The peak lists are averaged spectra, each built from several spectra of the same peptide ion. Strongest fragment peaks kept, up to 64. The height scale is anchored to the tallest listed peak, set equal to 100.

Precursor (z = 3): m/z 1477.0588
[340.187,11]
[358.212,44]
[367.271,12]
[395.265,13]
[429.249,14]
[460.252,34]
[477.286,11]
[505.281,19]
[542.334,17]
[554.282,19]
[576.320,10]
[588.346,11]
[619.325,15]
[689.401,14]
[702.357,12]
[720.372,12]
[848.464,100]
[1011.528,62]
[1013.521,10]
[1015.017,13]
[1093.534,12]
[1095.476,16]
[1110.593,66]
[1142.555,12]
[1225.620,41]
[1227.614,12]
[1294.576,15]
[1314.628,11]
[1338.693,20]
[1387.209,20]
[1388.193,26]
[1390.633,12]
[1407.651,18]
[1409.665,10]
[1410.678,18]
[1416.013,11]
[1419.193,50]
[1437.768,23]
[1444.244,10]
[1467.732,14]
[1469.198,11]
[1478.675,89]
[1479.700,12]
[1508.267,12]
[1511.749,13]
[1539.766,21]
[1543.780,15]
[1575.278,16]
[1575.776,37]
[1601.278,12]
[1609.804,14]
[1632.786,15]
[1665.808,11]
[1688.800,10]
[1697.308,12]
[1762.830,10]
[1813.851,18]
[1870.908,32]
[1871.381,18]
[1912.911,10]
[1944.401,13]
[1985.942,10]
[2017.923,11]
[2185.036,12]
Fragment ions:
460.252: y(4)
588.346: y(5)
848.464: y(7)
1011.528: y(8)
1110.593: y(9)
1225.620: y(10)
1338.693: y(11)
1437.768: y(12)
1609.804: y(14)
1870.908: y(16)
2185.036: y(19)
1142.555: y(20)²⁺
1419.193: y(25)²⁺
1539.766: y(28)²⁺
1575.278: y(29)²⁺
1632.786: y(30)²⁺
1697.308: y(31)²⁺
1762.830: y(32)²⁺
1944.401: y(35)²⁺
2017.923: y(36)²⁺
395.265: b(4)
542.334: b(5)
689.401: b(6)
1479.700: b(14)
1093.534: y(9)-NH3
1387.209: y(25)-CH4SO²⁺
1410.678: y(25)-NH3²⁺
1688.800: y(31)-NH3²⁺
1985.942: y(36)-CH4SO²⁺
1390.633: b(13)-H2O
1575.776: b(15)-NH3
367.271: a(4)
340.187: PIE internal
358.212: PIF internal
429.249: APIF internal
505.281: PIFF internal
554.282: PIEVD internal
Best hit: IAPIFFN[+0.9840]TMEDAGALPIEVDVSNLNM[+15.9949]GDVIDVYPYKGEVR (very strong, 98%)
Modified residues: deamidation on N7 and oxidation on M26
Intensity explained: 67%
Protein: Aconitate hydratase B (acnB, P36683)
Location: 278-317
Species: Escherichia coli
Order taken from the database: I1-I4, N7-T8, G13-A14, P16-D20, S22-L24, N25-M26, G27-D28, P34-Y35, G37-R40

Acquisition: The sample was sourced from Escherichia coli. Fragmented using HCD.